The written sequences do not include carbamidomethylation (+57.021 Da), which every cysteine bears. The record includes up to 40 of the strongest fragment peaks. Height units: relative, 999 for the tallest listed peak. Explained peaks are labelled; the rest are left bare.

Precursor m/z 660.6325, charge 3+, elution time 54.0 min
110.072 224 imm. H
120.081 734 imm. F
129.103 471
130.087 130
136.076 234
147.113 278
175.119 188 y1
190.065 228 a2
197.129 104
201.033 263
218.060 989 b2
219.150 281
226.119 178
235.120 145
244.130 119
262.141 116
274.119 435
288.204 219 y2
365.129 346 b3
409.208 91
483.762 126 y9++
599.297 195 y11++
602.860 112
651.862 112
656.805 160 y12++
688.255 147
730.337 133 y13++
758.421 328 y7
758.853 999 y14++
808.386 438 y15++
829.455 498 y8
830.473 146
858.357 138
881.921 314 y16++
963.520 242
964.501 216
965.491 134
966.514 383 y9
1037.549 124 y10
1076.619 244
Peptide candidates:
#1 GCFVGFDCAHAVGNAELR (prob. 99%)
Mods: only the fixed ones | Monoisotopic mass: 1978.8778 Da | Error: -1.1 ppm | Cleavages seen: 12 of 17 | Protein: Kynureninase (kynu, A0A0R4IQY2) | Protein positions: 236-253 | Organism: Danio rerio | Precursor neutral mass: 1978.876 Da | Order not fixed by the main ion series: G1-C2, V12-E16

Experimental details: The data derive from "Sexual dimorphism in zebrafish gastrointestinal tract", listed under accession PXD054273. This sample is of Danio rerio origin. Experimental condition: material: gastrointestinal tract. Proteins were cut into peptides with trypsin. Spectra were recorded on Q Exactive HF using HCD fragmentation.